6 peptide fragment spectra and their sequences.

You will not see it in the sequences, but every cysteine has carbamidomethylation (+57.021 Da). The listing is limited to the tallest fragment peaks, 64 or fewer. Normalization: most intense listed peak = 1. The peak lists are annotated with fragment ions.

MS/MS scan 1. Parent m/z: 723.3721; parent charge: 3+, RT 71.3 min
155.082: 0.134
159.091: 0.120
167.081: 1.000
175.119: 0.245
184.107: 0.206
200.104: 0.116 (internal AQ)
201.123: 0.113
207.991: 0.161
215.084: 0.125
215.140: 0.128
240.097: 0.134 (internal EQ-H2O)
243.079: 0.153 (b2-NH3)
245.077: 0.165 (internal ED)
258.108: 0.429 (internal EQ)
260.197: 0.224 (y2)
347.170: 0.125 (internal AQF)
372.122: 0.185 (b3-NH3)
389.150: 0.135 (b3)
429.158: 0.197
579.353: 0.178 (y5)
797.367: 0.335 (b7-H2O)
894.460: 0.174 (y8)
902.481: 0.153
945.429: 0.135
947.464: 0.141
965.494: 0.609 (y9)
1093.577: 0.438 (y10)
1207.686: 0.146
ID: QMEQVAQFLKAAEDYGVIK
P(correct): 90%
Next best: none
Precursor neutral mass: 2167.094 Da | Residues the ladder does not order: Q1-E3, Q4-L9, A12-D14, Y15-V17, I18-K19

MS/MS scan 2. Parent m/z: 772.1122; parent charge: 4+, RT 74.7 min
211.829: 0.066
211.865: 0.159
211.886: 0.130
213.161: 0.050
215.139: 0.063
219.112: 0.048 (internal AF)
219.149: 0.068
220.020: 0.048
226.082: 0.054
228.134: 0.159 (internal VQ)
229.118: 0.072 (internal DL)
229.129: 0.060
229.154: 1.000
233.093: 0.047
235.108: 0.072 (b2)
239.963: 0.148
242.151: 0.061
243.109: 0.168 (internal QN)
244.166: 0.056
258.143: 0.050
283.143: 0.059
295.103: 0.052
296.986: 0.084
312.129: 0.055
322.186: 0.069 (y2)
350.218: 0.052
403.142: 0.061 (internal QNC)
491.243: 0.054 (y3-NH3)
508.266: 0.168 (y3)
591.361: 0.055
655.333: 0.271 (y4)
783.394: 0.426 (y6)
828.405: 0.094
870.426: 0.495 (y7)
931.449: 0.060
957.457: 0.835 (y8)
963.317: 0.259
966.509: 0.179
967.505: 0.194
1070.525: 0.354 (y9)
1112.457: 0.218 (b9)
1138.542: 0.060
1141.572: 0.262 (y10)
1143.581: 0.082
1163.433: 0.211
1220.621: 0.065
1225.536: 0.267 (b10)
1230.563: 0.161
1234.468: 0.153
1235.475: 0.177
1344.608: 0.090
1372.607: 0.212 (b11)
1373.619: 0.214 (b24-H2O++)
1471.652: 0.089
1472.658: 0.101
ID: FSTFDRDQDLFVQNCAALSSGAFWFR
P(correct): 90%
Next best: none
Precursor neutral mass: 3084.420 Da | Residues the ladder does not order: F1-S2, T3-D9, V12-A16, G21-A22, F25-R26

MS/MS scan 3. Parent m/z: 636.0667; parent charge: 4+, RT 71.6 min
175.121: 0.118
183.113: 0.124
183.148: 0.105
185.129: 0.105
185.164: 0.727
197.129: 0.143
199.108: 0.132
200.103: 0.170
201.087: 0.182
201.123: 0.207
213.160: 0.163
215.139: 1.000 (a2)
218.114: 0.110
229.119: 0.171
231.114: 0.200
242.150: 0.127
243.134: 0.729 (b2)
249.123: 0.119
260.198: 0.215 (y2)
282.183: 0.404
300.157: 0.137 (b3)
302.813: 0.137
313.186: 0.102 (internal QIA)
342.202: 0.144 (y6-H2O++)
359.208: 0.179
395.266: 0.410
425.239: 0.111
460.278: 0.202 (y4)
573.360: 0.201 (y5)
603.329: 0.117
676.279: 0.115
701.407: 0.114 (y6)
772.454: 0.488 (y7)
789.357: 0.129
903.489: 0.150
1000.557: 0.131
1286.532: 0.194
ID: LEGDASDFHEQIADLQAQIAELK
P(correct): 90%
Next best: none
Precursor neutral mass: 2540.238 Da | Residues the ladder does not order: L1-E2, D4-Q16, A20-E21, L22-K23

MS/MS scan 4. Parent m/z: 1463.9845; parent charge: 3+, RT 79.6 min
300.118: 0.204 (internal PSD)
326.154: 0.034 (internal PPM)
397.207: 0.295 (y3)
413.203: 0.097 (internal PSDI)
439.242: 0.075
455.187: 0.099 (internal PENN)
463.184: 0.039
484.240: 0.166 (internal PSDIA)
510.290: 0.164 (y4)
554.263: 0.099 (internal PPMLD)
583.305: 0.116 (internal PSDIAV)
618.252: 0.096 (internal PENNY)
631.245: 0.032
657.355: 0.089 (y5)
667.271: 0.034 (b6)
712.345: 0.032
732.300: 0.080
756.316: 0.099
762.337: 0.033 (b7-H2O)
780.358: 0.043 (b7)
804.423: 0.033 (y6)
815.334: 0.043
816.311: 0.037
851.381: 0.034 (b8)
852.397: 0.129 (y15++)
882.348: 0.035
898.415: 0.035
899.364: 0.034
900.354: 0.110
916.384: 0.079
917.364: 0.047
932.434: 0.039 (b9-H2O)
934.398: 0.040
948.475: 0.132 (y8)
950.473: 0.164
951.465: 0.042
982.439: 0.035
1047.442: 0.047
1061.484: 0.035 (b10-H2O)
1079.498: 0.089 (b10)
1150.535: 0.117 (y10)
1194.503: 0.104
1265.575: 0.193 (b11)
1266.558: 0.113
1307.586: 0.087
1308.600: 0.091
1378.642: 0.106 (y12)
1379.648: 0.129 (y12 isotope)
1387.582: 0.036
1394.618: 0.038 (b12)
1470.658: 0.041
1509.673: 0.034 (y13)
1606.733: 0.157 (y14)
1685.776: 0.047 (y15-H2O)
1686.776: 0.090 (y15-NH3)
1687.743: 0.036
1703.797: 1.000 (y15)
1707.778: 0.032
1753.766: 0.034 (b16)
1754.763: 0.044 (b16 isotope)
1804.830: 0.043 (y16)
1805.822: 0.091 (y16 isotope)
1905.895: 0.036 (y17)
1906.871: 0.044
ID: GFYPSDIAVEWESSGQPENNYNTTPPMLDSDGSFFLYSK
P(correct): 99%
Next best: none
Precursor neutral mass: 4388.932 Da | Residues the ladder does not order: G1-D6, V9-E10, S13-Q16, P17-N22, L28-D29, S30-D31, G32-S33, Y37-K39

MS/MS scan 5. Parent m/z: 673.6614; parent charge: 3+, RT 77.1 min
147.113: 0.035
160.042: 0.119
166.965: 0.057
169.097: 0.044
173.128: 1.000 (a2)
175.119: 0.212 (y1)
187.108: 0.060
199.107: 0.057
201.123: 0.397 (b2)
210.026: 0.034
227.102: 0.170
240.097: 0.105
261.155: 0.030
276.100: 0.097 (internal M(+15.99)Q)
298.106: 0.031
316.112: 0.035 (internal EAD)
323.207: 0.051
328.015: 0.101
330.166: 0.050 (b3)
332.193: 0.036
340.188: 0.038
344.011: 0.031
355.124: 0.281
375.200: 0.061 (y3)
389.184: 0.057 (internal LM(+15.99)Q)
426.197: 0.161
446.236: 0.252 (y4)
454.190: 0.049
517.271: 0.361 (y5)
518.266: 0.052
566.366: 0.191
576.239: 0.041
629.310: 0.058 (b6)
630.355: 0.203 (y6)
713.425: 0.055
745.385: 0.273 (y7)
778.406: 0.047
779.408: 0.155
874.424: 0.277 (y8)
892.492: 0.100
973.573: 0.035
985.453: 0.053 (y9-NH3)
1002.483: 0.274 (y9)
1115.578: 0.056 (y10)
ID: SLEADLM(+15.99)QLQEDLAAAER
P(correct): 99%
Next best: none
Precursor neutral mass: 2017.962 Da | Residues the ladder does not order: S1-L2, A4-L6, M7-Q8, A16-E17

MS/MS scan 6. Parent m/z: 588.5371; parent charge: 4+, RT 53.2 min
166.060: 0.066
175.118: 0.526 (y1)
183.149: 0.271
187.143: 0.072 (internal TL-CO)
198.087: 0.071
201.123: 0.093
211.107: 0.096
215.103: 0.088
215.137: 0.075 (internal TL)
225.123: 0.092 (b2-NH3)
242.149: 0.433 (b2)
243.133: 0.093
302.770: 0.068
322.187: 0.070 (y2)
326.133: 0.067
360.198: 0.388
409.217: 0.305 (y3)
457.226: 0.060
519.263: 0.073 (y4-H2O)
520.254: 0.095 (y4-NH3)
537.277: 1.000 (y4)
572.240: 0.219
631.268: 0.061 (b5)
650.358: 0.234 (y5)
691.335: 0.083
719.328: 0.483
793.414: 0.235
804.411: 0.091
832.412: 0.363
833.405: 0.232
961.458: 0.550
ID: LQEEMLQREEAENTLQSFR
P(correct): 90%
Next best: none
Precursor neutral mass: 2350.119 Da | Residues the ladder does not order: L1-Q2, E3-M5, L6-T14

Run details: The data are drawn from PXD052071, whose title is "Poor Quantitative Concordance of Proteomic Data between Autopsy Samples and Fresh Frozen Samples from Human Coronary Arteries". The sample was sourced from Homo sapiens. The digest was prepared with trypsin. Spectra were acquired by HCD fragmentation; the instrument was Q Exactive HF.